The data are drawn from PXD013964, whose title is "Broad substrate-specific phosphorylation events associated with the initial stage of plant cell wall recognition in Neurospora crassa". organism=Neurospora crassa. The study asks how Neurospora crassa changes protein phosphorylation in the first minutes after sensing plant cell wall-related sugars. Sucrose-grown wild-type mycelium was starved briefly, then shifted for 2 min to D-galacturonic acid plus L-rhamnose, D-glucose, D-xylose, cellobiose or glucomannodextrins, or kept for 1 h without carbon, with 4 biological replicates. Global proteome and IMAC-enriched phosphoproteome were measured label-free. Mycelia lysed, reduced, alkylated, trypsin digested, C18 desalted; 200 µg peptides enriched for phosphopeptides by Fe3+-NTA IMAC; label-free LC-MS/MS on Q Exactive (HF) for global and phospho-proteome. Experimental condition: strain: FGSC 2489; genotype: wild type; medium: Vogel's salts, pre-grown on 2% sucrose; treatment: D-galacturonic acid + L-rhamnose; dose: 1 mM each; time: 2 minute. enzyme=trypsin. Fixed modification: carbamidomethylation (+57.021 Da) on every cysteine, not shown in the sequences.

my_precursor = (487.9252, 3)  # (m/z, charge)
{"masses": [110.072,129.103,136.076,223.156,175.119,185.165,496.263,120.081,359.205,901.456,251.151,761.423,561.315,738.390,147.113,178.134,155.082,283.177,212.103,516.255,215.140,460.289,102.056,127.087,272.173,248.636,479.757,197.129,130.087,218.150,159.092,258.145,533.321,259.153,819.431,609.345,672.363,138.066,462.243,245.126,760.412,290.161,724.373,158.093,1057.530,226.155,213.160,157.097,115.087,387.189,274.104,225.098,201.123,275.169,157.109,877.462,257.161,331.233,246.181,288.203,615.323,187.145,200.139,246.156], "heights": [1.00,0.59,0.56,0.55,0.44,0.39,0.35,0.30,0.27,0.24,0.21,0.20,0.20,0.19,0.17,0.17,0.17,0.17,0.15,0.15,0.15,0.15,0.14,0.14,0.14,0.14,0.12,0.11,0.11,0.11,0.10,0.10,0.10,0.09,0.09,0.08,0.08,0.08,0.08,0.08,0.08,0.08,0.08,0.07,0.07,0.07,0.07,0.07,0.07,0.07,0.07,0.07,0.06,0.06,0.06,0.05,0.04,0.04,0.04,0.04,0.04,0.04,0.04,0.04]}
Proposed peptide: none found